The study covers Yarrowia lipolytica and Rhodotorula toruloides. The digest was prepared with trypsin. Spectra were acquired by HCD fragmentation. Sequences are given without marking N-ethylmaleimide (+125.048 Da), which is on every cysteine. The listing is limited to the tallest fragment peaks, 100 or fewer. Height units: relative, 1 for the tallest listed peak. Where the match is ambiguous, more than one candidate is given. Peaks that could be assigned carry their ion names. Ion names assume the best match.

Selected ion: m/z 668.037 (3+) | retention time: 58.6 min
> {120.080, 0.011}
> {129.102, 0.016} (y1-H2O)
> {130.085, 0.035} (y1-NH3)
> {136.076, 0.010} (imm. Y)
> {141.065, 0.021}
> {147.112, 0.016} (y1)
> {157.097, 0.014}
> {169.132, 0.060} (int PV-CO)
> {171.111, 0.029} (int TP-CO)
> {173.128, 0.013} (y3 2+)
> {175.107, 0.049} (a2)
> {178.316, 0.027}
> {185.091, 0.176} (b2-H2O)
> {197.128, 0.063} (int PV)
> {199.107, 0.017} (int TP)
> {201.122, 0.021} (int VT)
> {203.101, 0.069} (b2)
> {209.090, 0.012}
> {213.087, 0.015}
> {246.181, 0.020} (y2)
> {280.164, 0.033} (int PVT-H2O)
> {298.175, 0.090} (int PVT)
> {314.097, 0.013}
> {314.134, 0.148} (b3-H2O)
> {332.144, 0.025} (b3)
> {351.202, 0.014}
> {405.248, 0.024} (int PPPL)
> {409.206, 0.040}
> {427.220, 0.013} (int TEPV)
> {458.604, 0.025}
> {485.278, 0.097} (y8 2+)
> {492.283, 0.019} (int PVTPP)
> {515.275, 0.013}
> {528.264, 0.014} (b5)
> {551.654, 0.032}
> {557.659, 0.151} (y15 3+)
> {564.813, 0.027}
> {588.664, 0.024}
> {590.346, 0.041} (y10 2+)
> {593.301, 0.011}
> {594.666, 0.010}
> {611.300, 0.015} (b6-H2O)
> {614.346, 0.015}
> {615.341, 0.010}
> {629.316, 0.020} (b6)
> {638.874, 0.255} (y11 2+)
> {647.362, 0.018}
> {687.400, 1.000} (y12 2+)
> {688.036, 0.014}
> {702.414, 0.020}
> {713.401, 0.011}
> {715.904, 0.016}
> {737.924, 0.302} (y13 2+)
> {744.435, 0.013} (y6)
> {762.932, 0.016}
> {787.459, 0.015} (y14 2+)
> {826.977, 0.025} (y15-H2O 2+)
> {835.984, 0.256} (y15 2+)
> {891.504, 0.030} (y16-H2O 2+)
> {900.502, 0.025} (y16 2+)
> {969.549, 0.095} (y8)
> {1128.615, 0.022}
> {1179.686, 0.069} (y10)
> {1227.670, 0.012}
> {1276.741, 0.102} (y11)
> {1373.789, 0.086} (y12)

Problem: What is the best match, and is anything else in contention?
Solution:
#1 TTEPVTPPPLPQHYVVVK - secure